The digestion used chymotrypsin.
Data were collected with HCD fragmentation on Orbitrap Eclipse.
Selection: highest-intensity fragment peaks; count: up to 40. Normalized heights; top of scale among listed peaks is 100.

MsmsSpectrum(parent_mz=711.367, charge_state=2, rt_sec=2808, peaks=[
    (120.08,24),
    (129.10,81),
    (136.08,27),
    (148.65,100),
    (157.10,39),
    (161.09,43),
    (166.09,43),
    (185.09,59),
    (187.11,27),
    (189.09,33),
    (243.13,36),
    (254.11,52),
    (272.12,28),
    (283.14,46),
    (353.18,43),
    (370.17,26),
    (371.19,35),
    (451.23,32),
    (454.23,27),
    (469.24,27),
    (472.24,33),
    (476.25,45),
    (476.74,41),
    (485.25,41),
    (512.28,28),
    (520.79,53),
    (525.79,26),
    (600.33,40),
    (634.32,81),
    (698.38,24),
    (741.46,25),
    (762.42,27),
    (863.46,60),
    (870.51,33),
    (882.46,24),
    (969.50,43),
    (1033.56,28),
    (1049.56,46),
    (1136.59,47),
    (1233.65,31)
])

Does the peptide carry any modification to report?
No, none to report.

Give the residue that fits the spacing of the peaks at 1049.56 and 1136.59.
It works out to 87.03, which fits serine (S) (residue mass 87.03).

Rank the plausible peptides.
STPSSVTKPANSVF
P(correct): 99%

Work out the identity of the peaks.
120.08 = F immonium, 161.09 = a2, 166.09 = y1, 189.09 = b2, 254.11 = internal PSS-H2O, 272.12 = internal PSS, 283.14 = internal PAN, 370.17 = internal PANS, 371.19 = internal PSSV, 469.24 = internal PANSV, 472.24 = internal PSSVT, 600.33 = internal PSSVTK, 634.32 = y6, 762.42 = y7, 863.46 = y8, 1049.56 = y10, 1136.59 = y11, 1233.65 = y12

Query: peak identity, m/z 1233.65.
m/z 1233.65, ion y12, the last 12 residues (PSSVTKPANSVF), charge 1+.

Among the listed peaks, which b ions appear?
b2.

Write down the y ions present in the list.
y1, y6, y7, y8, y10, y11 and y12.

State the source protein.
Zinc finger CCCH-type antiviral protein 1 (ZC3HAV1, Q7Z2W4), residues 590 to 603.